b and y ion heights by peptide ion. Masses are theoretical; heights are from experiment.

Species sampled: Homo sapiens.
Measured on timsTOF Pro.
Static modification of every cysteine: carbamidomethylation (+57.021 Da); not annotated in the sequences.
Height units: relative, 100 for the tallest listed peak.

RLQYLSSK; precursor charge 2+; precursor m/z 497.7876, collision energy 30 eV
234.145 62 y2
270.192 18 b2
321.177 26 y3
398.251 100 b3
434.261 23 y4
561.314 89 b4
597.324 11 y5
674.398 59 b5
725.383 3 y6
761.430 59 b6
838.467 9 y7
848.462 12 b7

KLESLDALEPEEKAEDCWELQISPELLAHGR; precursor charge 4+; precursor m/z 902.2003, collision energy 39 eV
371.229 14 b3
440.236 56 y4
446.754 22 y8(2+)
490.270 100 y9(2+)
546.812 45 y10(2+)
553.320 57 y5
571.345 41 b5
610.841 34 y11(2+)
666.405 30 y6
667.383 56 y12(2+)
686.372 64 b6
731.904 35 y13(2+)
757.409 23 b7
795.447 26 y7
870.493 39 b8
892.500 34 y8
899.441 45 b16(2+)
904.959 35 y15(2+)
979.457 25 b17(2+)
979.532 30 y9
999.536 7 b9
1072.496 30 b18(2+)
1092.616 42 y10
1137.018 50 b19(2+)
1191.081 25 y20(2+)
1193.560 25 b20(2+)
1220.675 27 y11
1257.589 31 b21(2+)
1333.759 14 y12
1357.647 41 b23(2+)

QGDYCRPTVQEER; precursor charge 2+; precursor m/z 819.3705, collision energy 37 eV
304.162 98 y2
464.178 66 b4
660.331 100 y5
780.309 49 b6
858.432 82 y7

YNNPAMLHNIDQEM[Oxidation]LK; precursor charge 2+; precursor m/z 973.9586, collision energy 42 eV
392.156 39 b3
407.232 48 y3
560.246 22 b5
664.333 49 y5
691.287 23 b6
779.360 75 y6
804.371 24 b7
892.444 100 y7
1006.487 33 y8
1143.546 23 y9
1168.557 28 b10
1256.630 10 y10
1283.584 14 b11
1387.671 32 y11